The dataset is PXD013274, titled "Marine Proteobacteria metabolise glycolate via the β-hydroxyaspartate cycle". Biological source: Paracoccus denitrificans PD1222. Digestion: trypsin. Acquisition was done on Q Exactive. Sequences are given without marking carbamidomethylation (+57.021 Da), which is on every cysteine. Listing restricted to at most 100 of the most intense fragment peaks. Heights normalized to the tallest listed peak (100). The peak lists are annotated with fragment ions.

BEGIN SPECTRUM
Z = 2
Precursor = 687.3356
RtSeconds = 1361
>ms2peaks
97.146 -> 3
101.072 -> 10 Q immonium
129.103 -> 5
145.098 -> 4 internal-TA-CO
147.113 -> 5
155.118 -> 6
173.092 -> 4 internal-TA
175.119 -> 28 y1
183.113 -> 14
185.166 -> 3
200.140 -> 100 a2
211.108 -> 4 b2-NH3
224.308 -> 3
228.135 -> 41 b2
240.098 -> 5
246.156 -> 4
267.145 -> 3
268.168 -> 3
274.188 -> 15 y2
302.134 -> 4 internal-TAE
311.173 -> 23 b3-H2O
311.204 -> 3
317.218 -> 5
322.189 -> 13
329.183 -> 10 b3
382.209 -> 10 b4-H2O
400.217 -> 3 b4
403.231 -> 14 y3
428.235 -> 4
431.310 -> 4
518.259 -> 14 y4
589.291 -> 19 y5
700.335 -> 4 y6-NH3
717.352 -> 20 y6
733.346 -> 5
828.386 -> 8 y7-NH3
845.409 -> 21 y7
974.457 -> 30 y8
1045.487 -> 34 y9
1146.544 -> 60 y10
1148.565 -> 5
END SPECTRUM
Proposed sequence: NLTAEQQADEVR
How sure: near certain, 99%
Other candidates: none in contention
Modified residues: none
Formula: C55H92N18O23
Theoretical neutral mass: 1372.6583 Da
Precursor mass error: -1.2 ppm
Bonds covered: 10 of 11
From protein: Inosine-5'-monophosphate dehydrogenase (guaB, A1AZL0)
Organism: Paracoccus denitrificans
Precursor neutral mass: 1372.657 Da
Order taken from the database: N1-L2